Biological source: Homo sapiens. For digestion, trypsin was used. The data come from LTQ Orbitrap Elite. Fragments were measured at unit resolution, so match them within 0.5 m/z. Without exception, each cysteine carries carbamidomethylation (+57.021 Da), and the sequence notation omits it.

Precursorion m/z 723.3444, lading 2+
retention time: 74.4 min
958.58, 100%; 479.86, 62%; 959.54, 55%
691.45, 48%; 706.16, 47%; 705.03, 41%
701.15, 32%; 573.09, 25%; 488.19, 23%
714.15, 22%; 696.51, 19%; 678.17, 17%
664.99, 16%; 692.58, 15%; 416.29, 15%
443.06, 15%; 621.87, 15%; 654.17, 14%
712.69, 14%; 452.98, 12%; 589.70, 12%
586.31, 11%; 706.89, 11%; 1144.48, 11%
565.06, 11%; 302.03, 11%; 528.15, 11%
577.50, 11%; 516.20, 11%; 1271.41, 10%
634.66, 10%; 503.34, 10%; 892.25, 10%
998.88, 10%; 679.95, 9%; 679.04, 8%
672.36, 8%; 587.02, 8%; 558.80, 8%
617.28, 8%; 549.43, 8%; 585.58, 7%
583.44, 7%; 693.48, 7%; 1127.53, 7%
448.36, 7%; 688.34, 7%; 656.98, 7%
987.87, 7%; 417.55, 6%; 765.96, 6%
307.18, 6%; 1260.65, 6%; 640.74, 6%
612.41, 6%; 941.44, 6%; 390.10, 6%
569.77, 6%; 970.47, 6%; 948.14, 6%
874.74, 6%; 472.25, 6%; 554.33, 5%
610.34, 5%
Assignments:
y3: 416.29
y5: 586.31
y8: 958.58
y8++: 479.86
y10: 1144.48
y10++: 573.09
b2: 302.03
b4: 488.19
b11: 1271.41
y8-NH3: 941.44
y10-NH3: 1127.53
y8 isotope: 959.54
Interpretation: WDGEPM(ox)QGLLQR, probability 99%
Modified residues: oxidation on M6 | Mass error: -1.8 ppm | Matched intensity: 35% | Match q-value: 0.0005 | From protein: Cortactin-binding protein 2 (CTTNBP2, Q8WZ74) | Position in protein: 1272-1283 | Species: Homo sapiens